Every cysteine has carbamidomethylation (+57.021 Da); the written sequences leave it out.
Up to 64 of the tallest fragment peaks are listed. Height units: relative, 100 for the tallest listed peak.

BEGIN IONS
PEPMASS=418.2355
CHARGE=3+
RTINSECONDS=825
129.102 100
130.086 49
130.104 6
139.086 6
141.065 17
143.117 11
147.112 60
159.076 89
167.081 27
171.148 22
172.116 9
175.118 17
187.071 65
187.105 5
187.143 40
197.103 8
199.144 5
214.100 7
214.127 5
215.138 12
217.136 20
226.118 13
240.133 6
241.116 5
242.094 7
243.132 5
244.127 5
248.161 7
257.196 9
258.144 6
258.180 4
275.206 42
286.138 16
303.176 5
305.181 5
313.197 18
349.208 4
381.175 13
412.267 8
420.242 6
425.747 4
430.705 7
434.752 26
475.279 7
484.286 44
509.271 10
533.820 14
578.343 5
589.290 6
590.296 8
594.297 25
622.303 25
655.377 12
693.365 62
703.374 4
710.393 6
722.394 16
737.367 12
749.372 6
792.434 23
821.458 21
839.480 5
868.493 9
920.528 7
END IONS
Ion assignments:
129.102	y1-H2O
159.076	a2
187.071	b2
147.112	y1
130.086	y1-NH3
484.286	y9++
275.206	y2
434.752	y8++
792.434	b8
171.148	internal-VV-CO
313.197	internal-VGR
286.138	b3
533.820	y10++
381.175	internal-PPAD
655.377	y6
509.271	internal-PPADK
868.493	y8
257.196	y2-H2O
412.267	internal-VVGR
475.279	y9-H2O++
258.144	a3
130.104	y1-H2O isotope
214.127	internal-GR
187.105	y3-NH3++
244.127	internal-DK
199.144	internal-VV
258.180	y2-NH3
425.747	y8-H2O++
Potential peptides:
  DAVVGRPPADKK (confidence 99%)
Mods: none
Elemental formula: C54H93N17O17
Precursor error: -7.1 ppm
Bond coverage: 7 of 11
Species: Mus musculus
Neutral mass: 1251.685 Da
Residues the ladder does not order: D1-A2, G5-R6, A9-D10

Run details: The sample analysed here came from Mus musculus. Sample conditions: material: male germ cells; fraction: fraction 1. Proteolysis was carried out with trypsin. The instrument was Q Exactive HF, and the fragmentation method was HCD.